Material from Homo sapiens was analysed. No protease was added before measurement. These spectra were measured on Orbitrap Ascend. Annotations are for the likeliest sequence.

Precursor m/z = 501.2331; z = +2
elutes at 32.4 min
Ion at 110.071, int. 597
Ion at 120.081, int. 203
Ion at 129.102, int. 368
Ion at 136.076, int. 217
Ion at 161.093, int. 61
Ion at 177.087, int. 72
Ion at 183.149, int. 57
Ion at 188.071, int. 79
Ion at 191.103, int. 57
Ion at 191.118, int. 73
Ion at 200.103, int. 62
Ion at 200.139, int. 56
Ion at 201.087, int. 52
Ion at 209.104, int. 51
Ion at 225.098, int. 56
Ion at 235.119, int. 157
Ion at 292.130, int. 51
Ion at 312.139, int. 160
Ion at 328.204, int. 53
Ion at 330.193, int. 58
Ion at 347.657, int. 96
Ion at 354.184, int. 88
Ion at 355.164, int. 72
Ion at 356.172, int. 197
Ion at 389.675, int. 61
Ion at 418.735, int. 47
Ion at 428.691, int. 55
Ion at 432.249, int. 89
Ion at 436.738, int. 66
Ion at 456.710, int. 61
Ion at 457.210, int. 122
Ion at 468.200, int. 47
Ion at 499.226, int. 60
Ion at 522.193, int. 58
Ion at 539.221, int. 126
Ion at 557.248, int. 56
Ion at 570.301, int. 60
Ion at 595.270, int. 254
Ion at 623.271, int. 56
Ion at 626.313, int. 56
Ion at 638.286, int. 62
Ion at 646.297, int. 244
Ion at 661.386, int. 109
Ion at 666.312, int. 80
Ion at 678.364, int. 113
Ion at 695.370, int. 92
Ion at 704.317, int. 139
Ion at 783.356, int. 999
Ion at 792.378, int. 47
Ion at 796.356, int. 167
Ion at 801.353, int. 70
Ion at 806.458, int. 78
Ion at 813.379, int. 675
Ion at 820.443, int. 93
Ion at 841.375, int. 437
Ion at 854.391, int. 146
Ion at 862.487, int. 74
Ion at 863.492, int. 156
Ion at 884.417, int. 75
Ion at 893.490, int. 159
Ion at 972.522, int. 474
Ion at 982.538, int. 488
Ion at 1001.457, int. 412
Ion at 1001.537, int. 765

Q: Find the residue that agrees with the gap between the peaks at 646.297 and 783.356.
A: With a residue mass of 137.059, histidine (H) matches the gap of 137.059.

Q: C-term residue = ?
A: Alanine, A.

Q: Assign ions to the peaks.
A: [(161.093, "y2"), (499.226, "y5"), (646.297, "y6"), (783.356, "y7"), (854.391, "y8"), (356.172, "b3"), (704.317, "b6"), (841.375, "b7"), (456.710, "b8++"), (191.118, "a2"), (813.379, "a7"), (1001.457, "parent"), (110.071, "immonium H"), (120.081, "immonium F")]

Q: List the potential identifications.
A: FAHFNSHAA
Confidence in the match: 0.99

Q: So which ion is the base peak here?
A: m/z 783.356 corresponds to y7, i.e. the last 7 residues (HFNSHAA), charge 1+.

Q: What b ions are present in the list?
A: b3, b6, b7 and b8.

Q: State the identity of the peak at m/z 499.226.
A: The signal at m/z 499.226 is annotated y5: the last 5 residues (NSHAA), charge 1+.

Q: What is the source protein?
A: Arf-GAP domain and FG repeat-containing protein 1 (AGFG1, P52594), residues 224 to 232.